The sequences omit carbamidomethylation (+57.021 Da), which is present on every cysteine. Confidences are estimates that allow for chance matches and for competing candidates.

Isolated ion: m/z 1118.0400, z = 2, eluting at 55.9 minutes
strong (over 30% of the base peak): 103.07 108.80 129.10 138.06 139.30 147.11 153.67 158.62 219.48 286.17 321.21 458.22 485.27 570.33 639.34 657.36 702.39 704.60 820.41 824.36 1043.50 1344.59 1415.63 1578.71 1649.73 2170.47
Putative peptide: TALGDKAYAWDTNEEYLFK, 99%
Mods: none; Elemental formula: C103H147N23O33; Monoisotopic mass: 2234.0532 Da; Error: +5.5 ppm; Matched intensity: 61%; Backbone bonds with an ion: 9 of 18; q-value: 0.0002; Source protein: Collectrin (CLTRN, Q9HBJ8); Protein positions: 33-51; Protein's organism: Homo sapiens; Order taken from the database: T1-L3, G4-D5, W10-D11, T12-E15, Y16-F18
Marked peaks:
mz,ion
147.11,y1
570.33,y4
1043.50,y8
1344.59,y10
1415.63,y11
1578.71,y12
1649.73,y13
286.17,b3
458.22,b5
657.36,b7
820.41,b8
129.10,y1-H2O
639.34,b7-H2O
824.36,b15-H2O 2+

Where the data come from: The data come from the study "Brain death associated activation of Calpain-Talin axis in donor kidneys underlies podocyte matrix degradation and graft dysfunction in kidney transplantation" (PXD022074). Sample origin: Homo sapiens. Conditions of this sample: run type: fraction series; material: kidney cortex biopsy, pooled; fraction: gel slice 15. The peptides come from proteins digested with trypsin. The mass spectrometer used for acquisition was Q Exactive HF.